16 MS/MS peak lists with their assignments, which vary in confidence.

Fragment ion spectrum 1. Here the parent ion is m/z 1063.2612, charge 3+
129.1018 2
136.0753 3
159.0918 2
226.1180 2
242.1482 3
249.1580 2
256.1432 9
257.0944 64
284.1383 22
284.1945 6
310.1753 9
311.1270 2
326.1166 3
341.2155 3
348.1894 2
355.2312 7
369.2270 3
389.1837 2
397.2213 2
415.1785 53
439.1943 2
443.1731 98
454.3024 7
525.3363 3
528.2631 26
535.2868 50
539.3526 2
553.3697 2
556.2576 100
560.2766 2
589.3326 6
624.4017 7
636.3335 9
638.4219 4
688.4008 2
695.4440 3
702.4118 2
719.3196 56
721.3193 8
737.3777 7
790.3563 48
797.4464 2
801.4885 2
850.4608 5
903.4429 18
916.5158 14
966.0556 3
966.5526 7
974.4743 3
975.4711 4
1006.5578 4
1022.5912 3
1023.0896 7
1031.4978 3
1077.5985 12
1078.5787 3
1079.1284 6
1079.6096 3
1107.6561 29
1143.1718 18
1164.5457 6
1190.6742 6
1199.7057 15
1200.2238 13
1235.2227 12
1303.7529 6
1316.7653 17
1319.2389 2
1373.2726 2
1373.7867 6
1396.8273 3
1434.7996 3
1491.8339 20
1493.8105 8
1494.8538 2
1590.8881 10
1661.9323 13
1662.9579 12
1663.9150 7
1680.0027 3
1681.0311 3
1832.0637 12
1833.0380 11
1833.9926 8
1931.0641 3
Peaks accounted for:
- 310.1753: y2 +YK
- 535.2868: y4 +PQ
- 636.3335: y5 +T
- 737.3777: y6 +T
- 850.4608: y7 +L
- 1006.5578: y8 +R
- 1077.5985: y9 +A
- 1190.6742: y10 +I
- 1303.7529: y11 +L
- 1434.7996: y12 +M
- 1491.8339: y13 +G
- 1590.8881: y14 +V
- 1661.9323: y15 +A
- 1832.0637: y17 +GI
- 916.5158: y17++
- 966.0556: y18++ +V
- 1022.5912: y19++ +L
- 1079.1284: y20++ +L
- 1107.6561: y21++ +G
- 1143.1718: y22++ +A
- 1199.7057: y23++ +I
- 1235.2227: y24++ +A
- 1316.7653: y25++ +Y
- 257.0944: b2 +(+27.99)-MP
- 443.1731: b3 +W
- 556.2576: b4 +I
- 719.3196: b5 +Y
- 790.3563: b6 +A
- 903.4429: b7 +I
- 974.4743: b8 +A
- 1031.4978: b9 +G
- 129.1018: y1-H2O
- 415.1785: a3
- 528.2631: a4
- 226.1180: int PQ
- 242.1482: int IAG
- 256.1432: int PW-CO
- 284.1383: int PW
- 284.1945: int GLL
- 341.2155: int VGIA
- 348.1894: int IYA
- 355.2312: int IAGL
- 397.2213: int PWI
- 136.0753: Imm-Y
- 159.0918: Imm-W
- 966.5526: y18++ 13C
- 975.4711: b8 13C
- 1023.0896: y19++ 13C
Rank 1: (+27.99)-MPWIYAIAGLLVGIAVGMLIARLTTPQYK (prob. 0.90)
Calculated mass: 3186.7701 Da
Intensity explained: 84%
Bond coverage: 24 of 28
Protein: Z-ring associated protein G (VC_0567, Q9KUF4)
Organism: Vibrio cholerae
Observed mass: 3186.762 Da

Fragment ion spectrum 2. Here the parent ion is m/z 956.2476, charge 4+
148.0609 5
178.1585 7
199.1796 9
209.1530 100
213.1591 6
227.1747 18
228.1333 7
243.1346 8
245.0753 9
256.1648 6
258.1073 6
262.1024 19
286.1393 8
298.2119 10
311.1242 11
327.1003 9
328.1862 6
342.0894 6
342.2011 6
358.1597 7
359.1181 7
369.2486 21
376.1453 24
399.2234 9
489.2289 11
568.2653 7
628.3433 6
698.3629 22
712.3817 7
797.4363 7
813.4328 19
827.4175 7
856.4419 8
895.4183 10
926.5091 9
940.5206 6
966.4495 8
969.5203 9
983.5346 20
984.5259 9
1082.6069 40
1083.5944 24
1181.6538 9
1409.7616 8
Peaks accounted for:
- 148.0609: y1 +E
- 262.1024: y2 +N
- 376.1453: y3 +N
- 489.2289: y4 +I
- 227.1747: b2 +II
- 298.2119: b3 +A
- 369.2486: b4 +A
- 813.4328: b8
- 926.5091: b9 +L
- 983.5346: b10 +G
- 1082.6069: b11 +V
- 245.0753: y2-NH3
- 359.1181: y3-NH3
- 199.1796: a2
- 213.1591: int VL
- 228.1333: int IN
- 243.1346: int LE
- 256.1648: int IAA
- 286.1393: int DLG
- 328.1862: int VLD
- 342.2011: int LDI
- 358.1597: int DIE
- 399.2234: int IDAV
Rank 1: IIAALESDLGVVLDIEQ(+0.98)VLEIEDVEDIIDAVINNE (prob. 0.55); or IIAALESDLGVVLDIEQVLEIEDVEDIIDAVINNE at M+1 (prob. 0.35)
A deamidated peptide is hard to tell from a heavier isotope of the unmodified one.
Protein: Acyl carrier protein, putative (VC_0248, Q9KVA1)
Organism: Vibrio cholerae
Observed mass: 3820.961 Da

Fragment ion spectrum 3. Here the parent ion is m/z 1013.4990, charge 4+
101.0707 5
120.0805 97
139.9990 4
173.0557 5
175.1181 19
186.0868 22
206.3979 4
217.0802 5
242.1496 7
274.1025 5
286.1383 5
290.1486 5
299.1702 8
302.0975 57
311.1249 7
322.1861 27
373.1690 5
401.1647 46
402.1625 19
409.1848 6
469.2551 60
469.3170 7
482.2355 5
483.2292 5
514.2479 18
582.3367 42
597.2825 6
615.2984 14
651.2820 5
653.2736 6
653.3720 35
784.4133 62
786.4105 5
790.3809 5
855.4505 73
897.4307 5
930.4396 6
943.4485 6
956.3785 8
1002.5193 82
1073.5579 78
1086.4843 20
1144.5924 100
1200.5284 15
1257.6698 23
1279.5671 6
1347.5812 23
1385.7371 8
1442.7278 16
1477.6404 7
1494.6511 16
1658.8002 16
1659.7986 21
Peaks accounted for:
- 175.1181: y1 +R
- 322.1861: y2 +F
- 469.2551: y3 +F
- 582.3367: y4 +I
- 653.3720: y5 +A
- 784.4133: y6 +M
- 855.4505: y7 +A
- 1002.5193: y8 +F
- 1073.5579: y9 +A
- 1144.5924: y10 +A
- 1257.6698: y11 +I
- 1385.7371: y12 +Q
- 786.4105: y14++ +EG
- 173.0557: b2 +DG
- 302.0975: b3 +E
- 401.1647: b4 +V
- 514.2479: b5 +L
- 615.2984: b6 +T
- 1086.4843: b10
- 1200.5284: b11 +N
- 1347.5812: b12 +F
- 1494.6511: b13 +F
- 597.2825: b6-H2O
- 956.3785: b9-NH3
- 1477.6404: b13-NH3
- 274.1025: a3
- 373.1690: a4
- 186.0868: int QG
- 217.0802: int SE
- 242.1496: int IQ
- 286.1383: int GEV
- 290.1486: int AAF
- 299.1702: int IQG
- 402.1625: int SEGQ
- 409.1848: int NFF
- 101.0707: Imm-Q
- 120.0805: Imm-F
Rank 1: DGEVLTNDEINFFIQGVANNTVSEGQIAAFAMAIFFR at M+2 (prob. 0.50); or DGEVLTNDEINFFIQGVANN(+0.98)TVSEGQIAAFAMAIFFR at M+1 (prob. 0.20); or DGEVLTNDEINFFIQGVAN(+0.98)NTVSEGQIAAFAMAIFFR at M+1 (prob. 0.20); or DGEVLTNDEINFFIQGVANNTVSEGQ(+0.98)IAAFAMAIFFR at M+1 (prob. 0.05)
A deamidated peptide is hard to tell from a heavier isotope of the unmodified one.
Protein: Thymidine phosphorylase (deoA, Q9KPL8)
Organism: Vibrio cholerae
Observed mass: 4049.967 Da (M+2 peak)

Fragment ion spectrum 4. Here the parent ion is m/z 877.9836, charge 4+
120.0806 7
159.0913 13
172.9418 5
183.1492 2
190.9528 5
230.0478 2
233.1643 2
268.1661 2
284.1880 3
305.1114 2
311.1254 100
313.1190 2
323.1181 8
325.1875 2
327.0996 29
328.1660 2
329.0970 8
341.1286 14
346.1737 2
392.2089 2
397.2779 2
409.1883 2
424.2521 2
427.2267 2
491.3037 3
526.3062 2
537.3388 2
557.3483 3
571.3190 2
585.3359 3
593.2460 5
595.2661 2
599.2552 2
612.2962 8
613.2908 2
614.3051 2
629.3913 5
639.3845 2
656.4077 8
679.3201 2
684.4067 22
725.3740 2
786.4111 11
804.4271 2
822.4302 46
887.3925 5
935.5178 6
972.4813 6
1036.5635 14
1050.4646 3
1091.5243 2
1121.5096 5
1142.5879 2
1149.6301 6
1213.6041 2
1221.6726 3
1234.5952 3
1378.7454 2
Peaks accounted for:
- 392.2089: y4
- 612.2962: y6 +GY
- 725.3740: y7 +L
- 822.4302: y8 +P
- 935.5178: y9 +L
- 1036.5635: y10 +T
- 1149.6301: y11 +I
- 1378.7454: y14 +SAA
- 585.3359: b6
- 684.4067: b7 +V
- 595.2661: y6-NH3
- 804.4271: y8-H2O
- 233.1643: a2
- 656.4077: a7
- 268.1661: int GPL
- 325.1875: int GGPL
- 328.1660: int PFT-H2O
- 346.1737: int PFT
- 397.2779: int AIIV
- 679.3201: int PFTFW
- 120.0806: Imm-F
- 159.0913: Imm-W
Rank 1: LFGGPLVPFTFWGWQAIIVSAAITLPLGYTSGK at M+1 (prob. 0.90)
Calculated mass: 3506.9006 Da
Intensity explained: 38%
Bond coverage: 10 of 32
Protein: cytochrome-c oxidase (VC_1442, Q9KS19)
Organism: Vibrio cholerae
Observed mass: 3507.905 Da (M+1 peak)

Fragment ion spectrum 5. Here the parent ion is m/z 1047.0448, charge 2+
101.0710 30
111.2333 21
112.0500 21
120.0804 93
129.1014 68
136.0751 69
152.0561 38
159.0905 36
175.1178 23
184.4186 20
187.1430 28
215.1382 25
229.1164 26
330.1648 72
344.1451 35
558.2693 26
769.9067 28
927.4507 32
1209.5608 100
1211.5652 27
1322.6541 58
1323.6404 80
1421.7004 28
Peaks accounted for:
- 175.1178: y1 +R
- 1209.5608: y10
- 1322.6541: y11 +L
- 1421.7004: y12 +V
- 215.1382: b2 +TL
- 330.1648: b3 +D
- 558.2693: b5 +LD
- 187.1430: a2
- 229.1164: int LD
- 344.1451: int DLD
- 136.0751: Imm-Y
Rank 1: TLDLDIVLYGNEVIETER at M+1 (prob. 0.90)
Calculated mass: 2091.0736 Da
Intensity explained: 50%
Bond coverage: 7 of 17
Protein: 2-amino-4-hydroxy-6-hydroxymethyldihydropteridine pyrophosphokinase (VC_0593, Q9KUC9)
Organism: Vibrio cholerae
Observed mass: 2092.075 Da (M+1 peak)

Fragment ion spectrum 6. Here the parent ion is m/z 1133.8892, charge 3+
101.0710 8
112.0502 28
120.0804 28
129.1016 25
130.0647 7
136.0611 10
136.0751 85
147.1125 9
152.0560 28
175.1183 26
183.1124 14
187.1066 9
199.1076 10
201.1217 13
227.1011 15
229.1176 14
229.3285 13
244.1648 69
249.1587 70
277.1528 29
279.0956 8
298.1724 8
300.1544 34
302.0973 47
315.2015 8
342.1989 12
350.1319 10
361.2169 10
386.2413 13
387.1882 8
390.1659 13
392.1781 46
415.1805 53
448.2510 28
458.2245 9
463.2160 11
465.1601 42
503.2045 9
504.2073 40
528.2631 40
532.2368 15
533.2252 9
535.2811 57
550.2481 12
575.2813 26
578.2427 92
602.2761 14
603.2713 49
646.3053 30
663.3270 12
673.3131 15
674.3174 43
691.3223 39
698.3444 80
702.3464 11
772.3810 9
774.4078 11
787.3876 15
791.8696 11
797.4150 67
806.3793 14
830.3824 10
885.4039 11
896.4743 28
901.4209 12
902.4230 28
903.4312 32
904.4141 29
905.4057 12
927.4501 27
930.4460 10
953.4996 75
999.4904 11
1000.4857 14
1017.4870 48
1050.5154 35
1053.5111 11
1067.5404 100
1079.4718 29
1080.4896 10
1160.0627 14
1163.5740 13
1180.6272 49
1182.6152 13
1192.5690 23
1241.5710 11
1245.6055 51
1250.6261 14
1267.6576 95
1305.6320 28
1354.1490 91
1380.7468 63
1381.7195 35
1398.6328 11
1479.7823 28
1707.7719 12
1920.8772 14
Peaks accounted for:
- 147.1125: y1 +K
- 244.1648: y2 +P
- 315.2015: y3 +A
- 386.2413: y4 +A
- 1050.5154: y9
- 772.3810: y13++
- 903.4312: y15++ +VY
- 1920.8772: y16 +D
- 1017.4870: y17++ +I
- 1305.6320: y22++
- 1354.1490: y23++ +P
- 277.1528: b2 +LY
- 392.1781: b3 +D
- 463.2160: b4 +A
- 578.2427: b5 +D
- 691.3223: b6 +L
- 1080.4896: b9 +PEY
- 129.1016: y1-H2O
- 298.1724: y3-NH3
- 673.3131: b6-H2O
- 249.1587: a2
- 550.2481: a5
- 663.3270: a6
- 300.1544: int ADL
- 302.0973: int DAD
- 350.1319: int YDA
- 390.1659: int PEY
- 415.1805: int DADL
- 465.1601: int YDAD
- 504.2073: int PEYN
- 603.2713: int PEYNV
- 101.0710: Imm-Q
- 136.0751: Imm-Y
- 674.3174: b6-H2O 13C
Rank 1: LYDADLPEYNVAIDVYQDHLMIQEYAAPK at M+2 (prob. 0.98)
Calculated mass: 3396.6224 Da
Intensity explained: 43%
Bond coverage: 16 of 28
Protein: Ribosomal RNA large subunit methyltransferase K/L (rlmL, Q9KRZ5)
Organism: Vibrio cholerae
Observed mass: 3398.646 Da (M+2 peak)

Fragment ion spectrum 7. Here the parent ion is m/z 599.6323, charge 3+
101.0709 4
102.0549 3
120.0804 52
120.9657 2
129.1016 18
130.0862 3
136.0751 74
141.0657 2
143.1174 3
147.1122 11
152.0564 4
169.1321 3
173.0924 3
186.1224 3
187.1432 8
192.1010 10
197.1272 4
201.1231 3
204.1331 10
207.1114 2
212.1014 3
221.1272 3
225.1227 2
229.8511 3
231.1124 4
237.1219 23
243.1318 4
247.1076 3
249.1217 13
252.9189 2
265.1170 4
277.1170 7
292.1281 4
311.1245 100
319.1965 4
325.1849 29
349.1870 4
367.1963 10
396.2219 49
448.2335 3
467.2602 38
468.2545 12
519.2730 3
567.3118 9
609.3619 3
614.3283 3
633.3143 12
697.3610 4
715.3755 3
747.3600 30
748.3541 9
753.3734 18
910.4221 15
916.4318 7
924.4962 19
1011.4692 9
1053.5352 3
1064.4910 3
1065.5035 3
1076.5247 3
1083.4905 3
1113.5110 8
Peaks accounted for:
- 147.1122: y1 +K
- 319.1965: y3 +TA
- 448.2335: y4 +E
- 519.2730: y5 +A
- 633.3143: y6 +N
- 747.3600: y7 +N
- 910.4221: y8 +Y
- 1011.4692: y9 +T
- 197.1272: b2 +(+26.02)-LG
- 325.1849: b3 +Q
- 396.2219: b4 +A
- 467.2602: b5 +A
- 614.3283: b6 +F
- 715.3755: b7 +T
- 129.1016: y1-H2O
- 130.0862: y1-NH3
- 201.1231: y2-NH3
- 1064.4910: y10-H2O
- 697.3610: b7-H2O
- 169.1321: a2
- 173.0924: int TA
- 221.1272: int FT-CO
- 231.1124: int FT-H2O
- 237.1219: int TY-CO
- 247.1076: int TY-H2O
- 249.1217: int FT
- 265.1170: int TY
- 101.0709: Imm-Q
- 102.0549: Imm-E
- 120.0804: Imm-F
- 136.0751: Imm-Y
- 1065.5035: y10-H2O 13C
Rank 1: (+26.02)-LGQAAFTATYNNAETAK (prob. 0.90)
Calculated mass: 1795.8741 Da
Intensity explained: 61%
Bond coverage: 14 of 16
Protein: Outer membrane protein U (ompU, P0C6Q6)
Organism: Vibrio cholerae
Observed mass: 1795.875 Da

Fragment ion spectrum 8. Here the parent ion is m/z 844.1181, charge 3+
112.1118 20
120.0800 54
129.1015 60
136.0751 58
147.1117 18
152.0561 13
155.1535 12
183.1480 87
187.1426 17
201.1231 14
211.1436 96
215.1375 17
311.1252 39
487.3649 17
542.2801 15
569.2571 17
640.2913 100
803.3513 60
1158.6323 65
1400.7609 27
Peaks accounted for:
- 147.1117: y1 +K
- 487.3649: y4 +VIK
- 1158.6323: y10
- 1400.7609: y12 +EL
- 211.1436: b2 +(+26.02)-IA
- 569.2571: b5 +EDN
- 640.2913: b6 +A
- 803.3513: b7 +Y
- 129.1015: y1-H2O
- 112.1118: a1
- 183.1480: a2
- 187.1426: int IT-CO
- 215.1375: int IT
- 136.0751: Imm-Y
Rank 1: (+26.02)-IAEDNAYITIELNTNNEVVIKK (prob. 0.40); or another sequence or form (prob. 0.60)
Observed mass: 2529.332 Da

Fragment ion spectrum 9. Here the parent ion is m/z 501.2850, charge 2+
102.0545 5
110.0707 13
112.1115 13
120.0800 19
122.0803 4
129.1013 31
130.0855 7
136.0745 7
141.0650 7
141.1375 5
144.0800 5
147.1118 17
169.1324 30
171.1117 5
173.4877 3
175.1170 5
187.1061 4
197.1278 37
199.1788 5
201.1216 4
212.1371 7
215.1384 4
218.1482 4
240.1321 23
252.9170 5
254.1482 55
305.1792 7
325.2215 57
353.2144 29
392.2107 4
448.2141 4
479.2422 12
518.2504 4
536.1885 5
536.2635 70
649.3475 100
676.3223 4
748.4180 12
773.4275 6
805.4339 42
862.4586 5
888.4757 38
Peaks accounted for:
- 147.1118: y1 +K
- 218.1482: y2 +A
- 305.1792: y3 +S
- 392.2107: y4 +S
- 479.2422: y5 +S
- 536.2635: y6 +G
- 649.3475: y7 +L
- 748.4180: y8 +V
- 805.4339: y9 +G
- 862.4586: y10 +G
- 197.1278: b2 +(+26.02)-IG
- 254.1482: b3 +G
- 353.2144: b4 +V
- 129.1013: y1-H2O
- 130.0855: y1-NH3
- 201.1216: y2-NH3
- 518.2504: y6-H2O
- 112.1115: a1
- 169.1324: a2
- 325.2215: a4
- 171.1117: int LG
Rank 1: (+26.02)-IGGVLGSSSAK (prob. 0.80); or another sequence or form (prob. 0.20)
Observed mass: 1000.555 Da

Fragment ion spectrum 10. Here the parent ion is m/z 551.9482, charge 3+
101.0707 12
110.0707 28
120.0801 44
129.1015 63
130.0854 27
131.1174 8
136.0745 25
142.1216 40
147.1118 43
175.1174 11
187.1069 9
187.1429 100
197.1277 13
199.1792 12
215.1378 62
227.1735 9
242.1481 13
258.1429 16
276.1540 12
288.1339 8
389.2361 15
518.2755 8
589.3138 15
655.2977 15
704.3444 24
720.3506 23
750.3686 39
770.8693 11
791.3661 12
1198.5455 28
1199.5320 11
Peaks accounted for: no ion series assigned
Rank 1: unidentified
Observed mass: 1652.823 Da

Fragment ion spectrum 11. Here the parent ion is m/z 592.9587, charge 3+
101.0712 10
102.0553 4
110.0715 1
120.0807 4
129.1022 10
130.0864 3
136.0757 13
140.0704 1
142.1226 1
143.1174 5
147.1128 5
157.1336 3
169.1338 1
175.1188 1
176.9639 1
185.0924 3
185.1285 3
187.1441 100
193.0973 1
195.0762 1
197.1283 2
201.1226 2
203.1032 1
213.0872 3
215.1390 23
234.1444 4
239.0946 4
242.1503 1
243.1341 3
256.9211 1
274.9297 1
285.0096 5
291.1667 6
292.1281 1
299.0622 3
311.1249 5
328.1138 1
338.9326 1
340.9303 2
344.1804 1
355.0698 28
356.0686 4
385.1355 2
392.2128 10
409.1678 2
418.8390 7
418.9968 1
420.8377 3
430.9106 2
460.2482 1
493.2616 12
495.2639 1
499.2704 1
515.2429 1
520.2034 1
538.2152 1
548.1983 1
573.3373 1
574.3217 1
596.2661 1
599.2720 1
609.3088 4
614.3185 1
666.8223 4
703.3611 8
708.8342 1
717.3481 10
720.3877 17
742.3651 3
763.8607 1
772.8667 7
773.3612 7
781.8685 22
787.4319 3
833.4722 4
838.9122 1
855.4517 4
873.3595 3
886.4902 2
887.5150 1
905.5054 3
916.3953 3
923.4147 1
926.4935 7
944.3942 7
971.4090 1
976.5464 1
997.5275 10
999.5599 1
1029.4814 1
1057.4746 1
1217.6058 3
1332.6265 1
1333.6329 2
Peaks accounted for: no ion series assigned
Rank 1: not identified
Observed mass: 1775.854 Da

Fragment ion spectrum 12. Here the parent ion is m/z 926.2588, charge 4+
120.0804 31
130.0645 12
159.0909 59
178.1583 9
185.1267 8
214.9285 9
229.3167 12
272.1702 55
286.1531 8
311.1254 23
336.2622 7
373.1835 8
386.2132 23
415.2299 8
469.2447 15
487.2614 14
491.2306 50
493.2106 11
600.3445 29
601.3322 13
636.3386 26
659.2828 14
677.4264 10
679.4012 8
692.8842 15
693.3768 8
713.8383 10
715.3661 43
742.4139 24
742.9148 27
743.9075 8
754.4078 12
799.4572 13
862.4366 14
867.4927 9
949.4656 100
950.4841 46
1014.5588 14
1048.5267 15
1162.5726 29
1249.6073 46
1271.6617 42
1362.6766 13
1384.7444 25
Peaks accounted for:
- 272.1702: y2 +PR
- 386.2132: y3 +N
- 487.2614: y4 +T
- 600.3445: y5 +L
- 715.3661: y6 +D
- 862.4366: y7 +F
- 949.4656: y8 +S
- 1048.5267: y9 +V
- 1162.5726: y10 +N
- 1249.6073: y11 +S
- 1362.6766: y12 +L
- 867.4927: b8
- 1014.5588: b9 +F
- 1271.6617: b11 +WA
- 1384.7444: b12 +L
- 469.2447: y4-H2O
- 185.1267: int AI
- 286.1531: int VW
- 373.1835: int WVS
- 120.0804: Imm-F
- 159.0909: Imm-W
Rank 1: IPDPAILFFWALVIVWVSSALLSNVSFDLTNPR at M+1 (prob. 0.90)
Calculated mass: 3700.0069 Da
Intensity explained: 61%
Bond coverage: 15 of 32
Protein: Aminobenzoyl-glutamate transport protein (VC_0863, Q9KTN8)
Organism: Vibrio cholerae
Observed mass: 3701.006 Da (M+1 peak)

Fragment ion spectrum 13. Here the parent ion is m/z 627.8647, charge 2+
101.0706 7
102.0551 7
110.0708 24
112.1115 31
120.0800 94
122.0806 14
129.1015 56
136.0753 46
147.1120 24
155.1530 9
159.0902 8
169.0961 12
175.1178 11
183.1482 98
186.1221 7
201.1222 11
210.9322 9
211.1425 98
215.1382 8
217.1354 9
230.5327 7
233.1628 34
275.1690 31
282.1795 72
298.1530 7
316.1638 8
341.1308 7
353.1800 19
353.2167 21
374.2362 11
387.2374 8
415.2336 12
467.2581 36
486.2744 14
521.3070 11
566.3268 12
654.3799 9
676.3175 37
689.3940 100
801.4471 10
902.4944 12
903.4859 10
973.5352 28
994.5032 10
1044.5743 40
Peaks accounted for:
- 147.1120: y1 +K
- 275.1690: y3 +AG
- 374.2362: y4 +V
- 521.3070: y5 +F
- 689.3940: y7 +PA
- 902.4944: y9 +NV
- 973.5352: y10 +A
- 1044.5743: y11 +A
- 211.1425: b2 +(+26.02)-IA
- 282.1795: b3 +A
- 353.2167: b4 +A
- 467.2581: b5 +N
- 566.3268: b6 +V
- 129.1015: y1-H2O
- 186.1221: y2-H2O
- 112.1115: a1
- 183.1482: a2
- 169.0961: int PA
- 316.1638: int PAF
- 415.2336: int VPAF
- 120.0800: Imm-F
Rank 1: (+26.02)-IAAANVPAFVAGK (prob. 0.90)
Calculated mass: 1253.7132 Da
Intensity explained: 71%
Bond coverage: 9 of 12
Protein: DNA-binding protein HU-alpha (hupA, Q9KV83)
Organism: Vibrio cholerae
Observed mass: 1253.715 Da

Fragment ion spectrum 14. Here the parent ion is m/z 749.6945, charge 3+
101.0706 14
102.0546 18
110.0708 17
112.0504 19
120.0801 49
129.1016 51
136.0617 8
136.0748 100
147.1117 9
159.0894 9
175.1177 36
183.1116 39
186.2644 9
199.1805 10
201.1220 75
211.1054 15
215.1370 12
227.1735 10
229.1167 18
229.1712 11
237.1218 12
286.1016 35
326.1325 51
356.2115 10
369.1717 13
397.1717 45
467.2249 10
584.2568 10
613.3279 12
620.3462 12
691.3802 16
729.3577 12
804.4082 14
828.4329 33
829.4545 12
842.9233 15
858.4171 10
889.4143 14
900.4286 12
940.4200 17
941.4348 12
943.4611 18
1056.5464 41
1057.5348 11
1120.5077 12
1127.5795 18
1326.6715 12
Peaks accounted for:
- 175.1177: y1 +R
- 620.3462: y5
- 691.3802: y6 +A
- 828.4329: y7 +H
- 943.4611: y8 +D
- 1056.5464: y9 +I
- 1127.5795: y10 +A
- 1326.6715: y12 +AQ
- 729.3577: y13++ +M
- 842.9233: y16++ +GGL
- 229.1167: b2 +EV
- 211.1054: b2-H2O
- 326.1325: b3-H2O
- 397.1717: b4-H2O
- 102.0546: a1
- 201.1220: a2
- 101.0706: Imm-Q
- 110.0708: Imm-H
- 120.0801: Imm-F
Rank 1: EVDAM(+15.99)GGLMAQAIDHAGIQFR at M+1 (prob. 0.99)
Calculated mass: 2245.0620 Da
Intensity explained: 51%
Bond coverage: 11 of 20
Protein: tRNA uridine 5-carboxymethylaminomethyl modification enzyme MnmG (mnmG, Q9KNG4)
Organism: Vibrio cholerae
Observed mass: 2246.062 Da (M+1 peak)

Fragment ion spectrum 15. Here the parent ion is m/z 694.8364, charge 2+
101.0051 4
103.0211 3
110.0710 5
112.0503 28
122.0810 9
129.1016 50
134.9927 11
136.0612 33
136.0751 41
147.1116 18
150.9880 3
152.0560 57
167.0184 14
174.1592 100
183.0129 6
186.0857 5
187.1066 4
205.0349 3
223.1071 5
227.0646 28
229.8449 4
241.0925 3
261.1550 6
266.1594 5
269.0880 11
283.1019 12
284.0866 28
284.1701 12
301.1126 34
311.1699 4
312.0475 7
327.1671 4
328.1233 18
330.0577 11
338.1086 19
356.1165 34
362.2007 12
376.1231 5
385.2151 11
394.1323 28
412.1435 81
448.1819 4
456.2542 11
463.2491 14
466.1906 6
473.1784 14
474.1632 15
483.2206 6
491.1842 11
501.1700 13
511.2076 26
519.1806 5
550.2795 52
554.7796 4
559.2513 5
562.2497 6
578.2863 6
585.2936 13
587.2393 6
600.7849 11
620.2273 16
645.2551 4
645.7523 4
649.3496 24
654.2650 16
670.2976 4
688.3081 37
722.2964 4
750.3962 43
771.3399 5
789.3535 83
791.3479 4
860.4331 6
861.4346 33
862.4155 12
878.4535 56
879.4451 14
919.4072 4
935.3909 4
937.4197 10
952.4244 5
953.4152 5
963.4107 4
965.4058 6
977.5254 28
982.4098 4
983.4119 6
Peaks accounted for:
- 147.1116: y1 +K
- 261.1550: y2 +N
- 362.2007: y3 +T
- 463.2491: y4 +T
- 550.2795: y5 +S
- 649.3496: y6 +V
- 750.3962: y7 +T
- 878.4535: y8 +Q
- 977.5254: y9 +V
- 301.1126: b3 +ENG
- 412.1435: b4 +Q(-17.03)
- 511.2076: b5 +V
- 129.1016: y1-H2O
- 860.4331: y8-H2O
- 861.4346: y8-NH3
- 227.0646: b2-NH3
- 283.1019: b3-H2O
- 284.0866: b3-NH3
- 394.1323: b4-H2O
- 483.2206: a5
Rank 1: ENGQ(-17.03)VQTVSTTNK (prob. 0.70); or EN(-17.03)GQVQTVSTTNK (prob. 0.05); or another sequence or form (prob. 0.25)
The site of the modification is ambiguous.
Observed mass: 1387.658 Da

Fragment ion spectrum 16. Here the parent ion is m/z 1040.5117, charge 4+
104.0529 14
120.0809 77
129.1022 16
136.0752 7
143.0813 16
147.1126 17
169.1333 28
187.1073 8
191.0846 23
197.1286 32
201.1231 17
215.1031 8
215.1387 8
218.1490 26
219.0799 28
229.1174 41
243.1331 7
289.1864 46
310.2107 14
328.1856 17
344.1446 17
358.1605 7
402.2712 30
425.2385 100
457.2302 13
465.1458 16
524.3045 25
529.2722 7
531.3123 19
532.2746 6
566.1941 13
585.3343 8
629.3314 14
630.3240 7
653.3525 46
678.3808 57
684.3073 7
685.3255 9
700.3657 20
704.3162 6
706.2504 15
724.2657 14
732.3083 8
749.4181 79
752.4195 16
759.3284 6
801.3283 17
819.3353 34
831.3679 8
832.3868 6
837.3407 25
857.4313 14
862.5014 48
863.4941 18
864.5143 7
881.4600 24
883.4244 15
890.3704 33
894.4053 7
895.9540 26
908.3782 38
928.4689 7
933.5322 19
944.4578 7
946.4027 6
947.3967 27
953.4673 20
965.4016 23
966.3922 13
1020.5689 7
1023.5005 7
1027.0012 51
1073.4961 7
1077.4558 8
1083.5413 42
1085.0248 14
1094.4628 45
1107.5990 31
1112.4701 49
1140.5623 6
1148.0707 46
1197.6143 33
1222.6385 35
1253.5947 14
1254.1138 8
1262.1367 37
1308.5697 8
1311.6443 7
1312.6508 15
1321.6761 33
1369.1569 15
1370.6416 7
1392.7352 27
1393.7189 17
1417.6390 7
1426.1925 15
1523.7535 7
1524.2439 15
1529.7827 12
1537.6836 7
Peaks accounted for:
- 147.1126: y1 +K
- 218.1490: y2 +A
- 289.1864: y3 +A
- 402.2712: y4 +I
- 531.3123: y5 +E
- 678.3808: y6 +F
- 749.4181: y7 +A
- 862.5014: y8 +I
- 933.5322: y9 +A
- 1020.5689: y10 +S
- 1107.5990: y11 +S
- 1222.6385: y12 +D
- 1392.7352: y14 +AV
- 1529.7827: y15 +H
- 895.9540: y18++ +GGF
- 953.4673: y19++ +D
- 1027.0012: y20++ +F
- 1083.5413: y21++ +L
- 1148.0707: y22++ +E
- 1197.6143: y23++ +V
- 1311.6443: y25++ +VE
- 1369.1569: y26++ +D
- 1523.7535: y29++ +PVL
- 219.0799: b2 +SM
- 465.1458: b4 +MD
- 566.1941: b5 +T
- 724.2657: b7 +GT
- 837.3407: b8 +L
- 908.3782: b9 +A
- 965.4016: b10 +G
- 1112.4701: b11 +F
- 129.1022: y1-H2O
- 201.1231: y2-NH3
- 944.4578: y19-H2O++
- 1253.5947: y24-NH3++
- 706.2504: b7-H2O
- 819.3353: b8-H2O
- 890.3704: b9-H2O
- 947.3967: b10-H2O
- 1094.4628: b11-H2O
- 191.0846: a2
- 143.0813: int AA
- 169.1333: int PV-CO
- 187.1073: int DV-CO
- 197.1286: int PV
- 215.1031: int DV
- 215.1387: int TL
- 229.1174: int LD
- 243.1331: int EL
- 310.2107: int PVL
- 328.1856: int VLD
- 344.1446: int DVE
- 358.1605: int EVE
- 425.2385: int PVLD
- 457.2302: int LDVE
- 524.3045: int PVLDV
- 653.3525: int PVLDVE
- 104.0529: Imm-M
- 120.0809: Imm-F
- 1524.2439: y29++ 13C
Rank 1: SMMDTGTLAGFPVLDVEVELFDGGFHAVDSSAIAFEIAAK at M+1 (prob. 0.99)
Calculated mass: 4157.0013 Da
Intensity explained: 78%
Bond coverage: 30 of 39
Protein: Elongation factor G 2 (fusA2, Q9KPM5)
Organism: Vibrio cholerae
Observed mass: 4158.018 Da (M+1 peak)

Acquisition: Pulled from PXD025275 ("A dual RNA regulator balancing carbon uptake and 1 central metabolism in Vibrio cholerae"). Sample source (organism): Vibrio cholerae O1 biovar El Tor str. N16961. The digestion used trypsin. Acquisition details: instrument Q Exactive Plus, fragmentation HCD.